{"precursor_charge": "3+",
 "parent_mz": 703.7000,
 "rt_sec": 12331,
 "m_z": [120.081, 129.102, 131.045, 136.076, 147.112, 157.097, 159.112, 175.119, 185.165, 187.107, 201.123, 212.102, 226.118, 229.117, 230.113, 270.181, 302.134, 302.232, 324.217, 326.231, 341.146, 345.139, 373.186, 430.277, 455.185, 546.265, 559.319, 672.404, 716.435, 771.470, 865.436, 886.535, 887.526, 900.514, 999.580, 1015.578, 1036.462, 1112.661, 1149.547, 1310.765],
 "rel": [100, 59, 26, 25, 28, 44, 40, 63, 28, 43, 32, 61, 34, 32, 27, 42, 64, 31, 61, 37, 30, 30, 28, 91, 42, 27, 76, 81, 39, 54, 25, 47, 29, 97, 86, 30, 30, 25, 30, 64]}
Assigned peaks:
175.119,y1 +R
430.277,y4 +GVV
559.319,y5 +E
672.404,y6 +L
771.470,y7 +V
900.514,y8 +E
999.580,y9 +V
1112.661,y10 +L
1310.765,y12 +PT
131.045,b1 +[Carbamyl]-S
230.113,b2 +V
345.139,b3 +D
212.102,b2-H2O
129.102,internal-GV-CO
157.097,internal-GV
201.123,internal-VE-CO
229.117,internal-VE
341.146,internal-PEN
455.185,internal-PENN
Plausible peptides:
1. [Carbamyl]-SVDPENNPTLVEVLEGVVR 90%
Mods: carbamylation on the N-terminus
Precursor error: +1.5 ppm
Protein: Transportin-3 (TNPO3, Q9Y5L0)
Protein's organism: Homo sapiens
Precursor neutral mass: 2108.078 Da
Stretches of unproven order: P4-N7, P8-T9, G16-V18

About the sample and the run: The sample comes from Homo sapiens. The sample: run type: fraction series; strain: HEK293; material: cells; dose: 250 µg peptide; fraction: 01. Protein cleavage by trypsin. Fragmentation = HCD.